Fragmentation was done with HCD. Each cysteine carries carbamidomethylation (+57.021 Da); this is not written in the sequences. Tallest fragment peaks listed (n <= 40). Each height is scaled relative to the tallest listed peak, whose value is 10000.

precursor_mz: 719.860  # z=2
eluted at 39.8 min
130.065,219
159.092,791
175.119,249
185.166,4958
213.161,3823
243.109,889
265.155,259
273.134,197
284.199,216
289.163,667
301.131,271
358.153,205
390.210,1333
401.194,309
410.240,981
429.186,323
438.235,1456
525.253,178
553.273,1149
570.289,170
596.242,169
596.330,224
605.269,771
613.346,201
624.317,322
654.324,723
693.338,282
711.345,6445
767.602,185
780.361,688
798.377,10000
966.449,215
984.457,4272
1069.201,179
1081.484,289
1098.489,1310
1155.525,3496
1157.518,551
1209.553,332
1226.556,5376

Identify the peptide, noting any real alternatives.
VLAGNWSGTYTGGR (99%)

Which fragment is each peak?
mz,ion
175.119,y1+
289.163,y3+
390.210,y4+
553.273,y5+
654.324,y6+
711.345,y7+
798.377,y8+
984.457,y9+
1098.489,y10+
1155.525,y11+
1226.556,y12+
213.161,b2+
284.199,b3+
693.338,y7-H2O+
780.361,y8-H2O+
966.449,y9-H2O+
1081.484,y10-NH3+
605.269,y12-NH3++
438.235,b5-NH3+
624.317,b6-NH3+
185.166,a2+
243.109,int AGN
273.134,int NW-CO
301.131,int NW
358.153,int GNW
159.092,Imm-W

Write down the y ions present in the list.
y1, y3, y4, y5, y6, y7, y8, y9, y10, y11 and y12.

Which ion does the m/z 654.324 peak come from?
The ion y6+ accounts for m/z 654.324: the last 6 residues (TYTGGR), charge 1+.